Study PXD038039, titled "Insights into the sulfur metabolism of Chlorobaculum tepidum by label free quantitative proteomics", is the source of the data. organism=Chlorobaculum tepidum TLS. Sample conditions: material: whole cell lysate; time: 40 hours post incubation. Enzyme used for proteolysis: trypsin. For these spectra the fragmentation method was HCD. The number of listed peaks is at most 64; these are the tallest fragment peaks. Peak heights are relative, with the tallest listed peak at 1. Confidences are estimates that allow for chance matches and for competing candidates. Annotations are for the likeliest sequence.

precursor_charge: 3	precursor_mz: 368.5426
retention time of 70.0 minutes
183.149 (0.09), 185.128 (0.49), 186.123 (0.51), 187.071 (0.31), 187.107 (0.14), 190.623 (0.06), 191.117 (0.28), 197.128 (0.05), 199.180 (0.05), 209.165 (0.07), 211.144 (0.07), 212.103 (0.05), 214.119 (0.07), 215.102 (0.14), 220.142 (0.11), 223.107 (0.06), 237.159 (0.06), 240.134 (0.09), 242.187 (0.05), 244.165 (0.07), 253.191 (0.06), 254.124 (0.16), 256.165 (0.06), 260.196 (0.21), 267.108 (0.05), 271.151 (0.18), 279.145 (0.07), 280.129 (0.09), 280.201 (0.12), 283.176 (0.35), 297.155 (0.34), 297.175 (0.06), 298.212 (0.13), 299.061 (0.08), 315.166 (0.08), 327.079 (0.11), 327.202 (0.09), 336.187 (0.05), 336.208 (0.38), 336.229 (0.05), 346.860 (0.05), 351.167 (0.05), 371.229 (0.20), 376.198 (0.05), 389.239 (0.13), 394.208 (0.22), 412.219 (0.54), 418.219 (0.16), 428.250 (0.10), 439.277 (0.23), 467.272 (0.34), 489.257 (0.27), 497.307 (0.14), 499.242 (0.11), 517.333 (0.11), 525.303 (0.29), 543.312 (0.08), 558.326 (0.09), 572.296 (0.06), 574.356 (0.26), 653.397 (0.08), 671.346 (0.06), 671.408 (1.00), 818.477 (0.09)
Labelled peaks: 260.196 (y2 +LK), 389.239 (y3 +E), 517.333 (y4 +K), 574.356 (y5 +G), 671.408 (y6 +P), 336.208 (y6++), 818.477 (y7 +F), 297.175 (y8+++ +A), 215.102 (b2 +VD), 242.187 (y2-H2O), 371.229 (y3-H2O), 653.397 (y6-H2O), 327.202 (y6-H2O++), 187.107 (a2), 283.176 (internal PGK), 297.155 (internal GKE-H2O), 315.166 (internal GKE), 412.219 (internal PGKE), 428.250 (internal GKEL), 525.303 (internal PGKEL)
Putative peptide: VDAFPGKELK 0.99
Molecular formula: C51H82N12O15; Theoretical neutral mass: 1102.6023 Da; Backbone bonds with an ion: 7 of 9; Source protein: Multidrug resistance protein A (emrA, Q8KG63); Residues: 261-270; Neutral mass: 1102.606 Da; Order not shown by the fragments: V1-D2, L9-K10